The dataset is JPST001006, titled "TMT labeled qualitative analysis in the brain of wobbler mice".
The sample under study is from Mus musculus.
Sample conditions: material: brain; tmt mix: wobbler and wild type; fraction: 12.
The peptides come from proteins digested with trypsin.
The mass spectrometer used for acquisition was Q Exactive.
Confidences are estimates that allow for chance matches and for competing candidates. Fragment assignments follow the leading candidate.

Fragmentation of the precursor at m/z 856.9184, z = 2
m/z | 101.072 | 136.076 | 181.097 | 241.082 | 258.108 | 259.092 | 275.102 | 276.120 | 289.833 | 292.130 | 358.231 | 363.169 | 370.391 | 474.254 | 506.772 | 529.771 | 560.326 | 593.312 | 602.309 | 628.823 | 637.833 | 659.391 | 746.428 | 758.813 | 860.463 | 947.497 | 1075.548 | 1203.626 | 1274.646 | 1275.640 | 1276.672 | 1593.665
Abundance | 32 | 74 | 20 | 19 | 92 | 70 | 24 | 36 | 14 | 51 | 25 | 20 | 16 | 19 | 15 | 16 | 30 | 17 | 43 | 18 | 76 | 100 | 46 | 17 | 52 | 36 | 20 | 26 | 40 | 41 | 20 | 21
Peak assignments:
mz,ion
276.12,y2 +QE
358.23,b1 +[+229.1629]-Q
560.33,b3 +TT
659.39,b4 +V
746.43,b5 +S
860.46,b6 +N
947.50,b7 +S
1075.55,b8 +Q
1203.63,b9 +Q
1274.65,b10 +A
258.11,y2-H2O
259.09,y2-NH3
292.13,internal YQ
363.17,internal QAY
101.07,Q immonium
136.08,Y immonium
1275.64,b10 iso1
First choice: [+229.1629]-QTTVSNSQQAYQE
Match probability: 99%
Modified residues: a TMT 6/10/11-plex tag on the N-terminus | Chemical formula: C68[13C]4H114N19[15N]O28 | Monoisotopic mass: 1711.8216 Da | Precursor mass error: +0.4 ppm | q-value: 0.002 | Neutral mass: 1711.822 Da